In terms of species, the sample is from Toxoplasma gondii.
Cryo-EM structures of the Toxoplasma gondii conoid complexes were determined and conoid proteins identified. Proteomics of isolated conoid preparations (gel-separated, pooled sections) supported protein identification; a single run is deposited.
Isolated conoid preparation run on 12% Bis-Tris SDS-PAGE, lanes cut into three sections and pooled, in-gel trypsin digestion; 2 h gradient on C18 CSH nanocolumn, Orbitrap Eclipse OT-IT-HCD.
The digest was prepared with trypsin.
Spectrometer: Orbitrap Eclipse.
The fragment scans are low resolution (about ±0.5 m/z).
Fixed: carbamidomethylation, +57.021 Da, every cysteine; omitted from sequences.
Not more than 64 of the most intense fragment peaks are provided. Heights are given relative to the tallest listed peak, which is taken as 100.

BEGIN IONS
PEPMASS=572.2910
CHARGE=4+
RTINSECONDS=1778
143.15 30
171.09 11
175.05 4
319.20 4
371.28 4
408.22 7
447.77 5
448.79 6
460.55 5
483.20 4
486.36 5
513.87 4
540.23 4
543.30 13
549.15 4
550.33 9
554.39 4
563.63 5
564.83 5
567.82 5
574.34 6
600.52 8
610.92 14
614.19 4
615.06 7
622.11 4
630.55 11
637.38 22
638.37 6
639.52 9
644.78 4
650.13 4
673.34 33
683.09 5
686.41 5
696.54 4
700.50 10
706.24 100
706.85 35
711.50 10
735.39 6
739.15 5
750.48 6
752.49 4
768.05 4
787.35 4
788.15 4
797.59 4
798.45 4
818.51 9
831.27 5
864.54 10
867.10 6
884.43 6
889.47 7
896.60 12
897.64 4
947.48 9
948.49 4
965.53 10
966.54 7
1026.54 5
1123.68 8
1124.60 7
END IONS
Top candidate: AVVQRPTLGSGPPHACDSPSPR [confident]
PTMs: only the fixed ones
Molecular formula: C96H156N32O31S
Explained intensity: 50%
Cleavages seen: 13 of 21
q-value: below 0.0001
Peak annotations: a2 (143.15); b2 (171.09); y1 (175.05); y5 (543.30); b5 (554.39); y11^2 (610.92); y18^3 or y12-18^2 (630.55); y12^2 (639.52); y19^3 (673.34); y13^2 (683.09); y20^3 (706.24); y14^2 (711.50); b7 (752.49); y15^2 (768.05); y7 or y16^2 (818.51); y17^2 (867.10); y8 (889.47); y9 (1026.54); y10 (1123.68); y10 13C (1124.60)